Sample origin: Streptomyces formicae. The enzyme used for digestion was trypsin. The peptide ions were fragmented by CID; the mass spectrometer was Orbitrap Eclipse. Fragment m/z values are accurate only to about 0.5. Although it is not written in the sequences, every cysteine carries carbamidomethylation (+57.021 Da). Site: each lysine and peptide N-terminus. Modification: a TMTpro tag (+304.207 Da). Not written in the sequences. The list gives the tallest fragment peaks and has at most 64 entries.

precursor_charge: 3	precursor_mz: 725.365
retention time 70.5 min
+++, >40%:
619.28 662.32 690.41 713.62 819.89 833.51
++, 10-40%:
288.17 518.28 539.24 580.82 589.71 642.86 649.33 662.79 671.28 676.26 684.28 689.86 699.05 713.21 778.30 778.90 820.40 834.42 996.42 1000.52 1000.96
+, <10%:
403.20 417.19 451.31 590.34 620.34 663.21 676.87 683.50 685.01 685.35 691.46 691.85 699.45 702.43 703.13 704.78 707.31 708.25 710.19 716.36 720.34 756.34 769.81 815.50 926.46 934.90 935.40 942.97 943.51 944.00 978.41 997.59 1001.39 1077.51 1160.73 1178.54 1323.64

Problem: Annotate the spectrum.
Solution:
m/z 288.17: y2
m/z 403.20: y3
m/z 518.28: y4
m/z 619.28: y5
m/z 996.42: y8
m/z 649.33: b4
m/z 1077.51: b8
m/z 539.24: b8 2+
m/z 1178.54: b9
m/z 589.71: b9 2+
m/z 778.30: b12 2+
m/z 944.00: b15 2+
m/z 1000.52: b16 2+
m/z 580.82: b9-H2O 2+
m/z 819.89: b13-H2O 2+
m/z 934.90: b15-H2O 2+
m/z 662.32: b10-H2O 2+ or y11-H2O 2+
m/z 671.28: y11 2+ or b10 2+
m/z 702.43: b5-H2O or y6-H2O
m/z 833.51: y7 or b6
m/z 620.34: y5 isotope
m/z 997.59: y8 isotope

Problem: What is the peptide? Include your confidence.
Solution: TDGAALDETYLTTDDIR
Posterior probability: 0.99
Not ruled out: none